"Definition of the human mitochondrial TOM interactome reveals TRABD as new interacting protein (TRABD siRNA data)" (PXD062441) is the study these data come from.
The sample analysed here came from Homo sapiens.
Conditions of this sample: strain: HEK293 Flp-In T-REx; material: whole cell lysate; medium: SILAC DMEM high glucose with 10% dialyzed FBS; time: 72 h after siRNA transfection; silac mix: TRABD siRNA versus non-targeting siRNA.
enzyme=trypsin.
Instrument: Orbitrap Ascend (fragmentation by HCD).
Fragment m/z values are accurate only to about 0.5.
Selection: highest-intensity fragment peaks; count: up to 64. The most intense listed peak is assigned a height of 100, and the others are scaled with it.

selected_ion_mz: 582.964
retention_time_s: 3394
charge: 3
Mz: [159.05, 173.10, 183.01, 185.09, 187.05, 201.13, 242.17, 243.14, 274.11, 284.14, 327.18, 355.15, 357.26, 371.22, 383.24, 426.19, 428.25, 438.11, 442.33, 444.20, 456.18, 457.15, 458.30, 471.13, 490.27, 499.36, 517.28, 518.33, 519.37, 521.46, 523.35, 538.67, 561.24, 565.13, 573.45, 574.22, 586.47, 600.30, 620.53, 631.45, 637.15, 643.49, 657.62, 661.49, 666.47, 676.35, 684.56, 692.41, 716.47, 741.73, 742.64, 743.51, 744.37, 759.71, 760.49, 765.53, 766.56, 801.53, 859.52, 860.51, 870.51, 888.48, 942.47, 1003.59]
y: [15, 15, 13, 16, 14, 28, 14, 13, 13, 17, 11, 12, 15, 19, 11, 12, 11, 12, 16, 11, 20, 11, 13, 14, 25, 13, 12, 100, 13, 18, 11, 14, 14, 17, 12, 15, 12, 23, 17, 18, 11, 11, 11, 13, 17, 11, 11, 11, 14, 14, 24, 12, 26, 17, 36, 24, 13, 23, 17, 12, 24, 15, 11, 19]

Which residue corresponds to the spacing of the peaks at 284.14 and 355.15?
Taking the difference yields 71.01, in agreement with alanine (A), residue mass 71.04.

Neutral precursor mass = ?
1745.870 Da, where the mass equals 3 times (m/z − 1.00728).

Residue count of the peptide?
Peptide length = 15 residues.

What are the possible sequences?
R[Label:13C(6)15N(4)]FGFPEGSVELYAEK[Label:13C(6)15N(2)]
Probability: 99%

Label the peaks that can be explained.
284.14 y2, 355.15 y3, 371.22 b3, 518.33 y4 or b4, 631.45 y5, 716.47 a6, 744.37 b6, 760.49 y6, 801.53 b7, 859.52 y7, 870.51 b8-H2O, 888.48 b8, 1003.59 y9

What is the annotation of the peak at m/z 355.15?
The ion y3 accounts for m/z 355.15: the last 3 residues (AEK), charge 1+.